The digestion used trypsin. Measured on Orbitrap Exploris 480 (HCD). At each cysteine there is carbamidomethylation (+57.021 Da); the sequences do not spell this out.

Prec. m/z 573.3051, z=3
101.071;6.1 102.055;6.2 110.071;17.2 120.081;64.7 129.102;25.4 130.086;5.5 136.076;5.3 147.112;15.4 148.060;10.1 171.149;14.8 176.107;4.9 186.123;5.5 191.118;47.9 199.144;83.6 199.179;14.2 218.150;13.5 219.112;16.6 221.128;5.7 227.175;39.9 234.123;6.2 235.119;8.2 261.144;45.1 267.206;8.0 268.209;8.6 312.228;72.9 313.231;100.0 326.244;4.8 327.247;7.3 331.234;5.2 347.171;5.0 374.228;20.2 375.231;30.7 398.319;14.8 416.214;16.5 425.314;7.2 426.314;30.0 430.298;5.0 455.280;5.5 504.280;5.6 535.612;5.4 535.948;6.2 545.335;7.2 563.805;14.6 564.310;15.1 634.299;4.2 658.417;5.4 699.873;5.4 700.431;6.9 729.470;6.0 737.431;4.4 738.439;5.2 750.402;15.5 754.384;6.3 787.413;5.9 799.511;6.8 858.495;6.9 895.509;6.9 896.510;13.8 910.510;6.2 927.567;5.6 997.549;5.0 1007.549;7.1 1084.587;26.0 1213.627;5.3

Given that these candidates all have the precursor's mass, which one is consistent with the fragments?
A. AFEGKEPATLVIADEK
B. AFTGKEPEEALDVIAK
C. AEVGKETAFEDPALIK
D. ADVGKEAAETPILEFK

The answer is AFTGKEPEEALDVIAK, option B. Count the b and y ions that match: 3 for A, 12 for B, 1 for C and 1 for D.

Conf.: very high
Identified fragments: 102.055 E immonium, 120.081 F immonium, 129.102 y1-H2O, 130.086 y1-NH3, 147.112 y1, 191.118 a2, 218.150 y2, 219.112 b2, 331.234 y3, 416.214 TGKE internal, 430.298 y4, 545.335 y5, 658.417 y6, 699.873 y13++, 750.402 y14++, 858.495 y8, 1084.587 y10, 1213.627 y11
Probable co-eluting peptide: FAQVINNLVK, charge 2, m/z 573.34; its peaks: 347.171 b3, 700.431 y6, 787.413 b7, 927.567 y8